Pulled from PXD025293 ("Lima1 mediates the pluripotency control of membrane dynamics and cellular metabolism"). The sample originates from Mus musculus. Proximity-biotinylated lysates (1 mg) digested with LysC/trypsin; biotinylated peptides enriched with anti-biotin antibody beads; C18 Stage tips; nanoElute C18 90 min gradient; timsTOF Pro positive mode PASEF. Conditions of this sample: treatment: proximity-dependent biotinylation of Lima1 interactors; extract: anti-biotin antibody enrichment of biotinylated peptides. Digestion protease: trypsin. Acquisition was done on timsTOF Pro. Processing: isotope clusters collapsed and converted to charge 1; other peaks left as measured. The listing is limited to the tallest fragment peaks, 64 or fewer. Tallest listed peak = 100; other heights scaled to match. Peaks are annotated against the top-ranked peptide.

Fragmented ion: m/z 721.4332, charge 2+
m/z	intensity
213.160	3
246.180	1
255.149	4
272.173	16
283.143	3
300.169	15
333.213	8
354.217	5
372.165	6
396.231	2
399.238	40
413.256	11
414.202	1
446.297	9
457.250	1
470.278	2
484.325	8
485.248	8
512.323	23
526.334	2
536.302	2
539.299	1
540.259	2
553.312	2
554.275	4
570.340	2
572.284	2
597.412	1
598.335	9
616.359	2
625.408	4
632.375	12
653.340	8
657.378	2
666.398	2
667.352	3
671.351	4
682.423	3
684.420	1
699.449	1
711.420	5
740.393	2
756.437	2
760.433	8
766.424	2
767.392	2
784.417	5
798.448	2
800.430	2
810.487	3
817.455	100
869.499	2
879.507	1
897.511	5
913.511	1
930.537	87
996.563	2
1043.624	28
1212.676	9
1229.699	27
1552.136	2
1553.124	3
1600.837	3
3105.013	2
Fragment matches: 246.180 is y2, 333.213 is y3, 446.297 is y4, 632.375 is y5, 760.433 is y6, 817.455 is y7, 930.537 is y8, 1043.624 is y9, 1229.699 is y10, 213.160 is b2, 399.238 is b3, 512.323 is b4, 625.408 is b5, 682.423 is b6, 810.487 is b7, 996.563 is b8, 800.430 is y7-NH3, 913.511 is y8-NH3, 1212.676 is y10-NH3, 484.325 is a4, 597.412 is a5, 272.173 is int(IW-CO), 300.169 is int(IW), 372.165 is int(GQW), 413.256 is int(IWL), 470.278 is int(WLIG), 485.248 is int(IGQW), 526.334 is int(IWLI)
First choice: VIWLIGQWISVK (near certain, 99%)
Calculated monoisotopic mass: 1440.8493 Da
Intensity explained: 81%
Bond coverage: 9 of 11
Precursor neutral mass: 1440.852 Da
Residues whose order the peaks leave open: V1-I2, V11-K12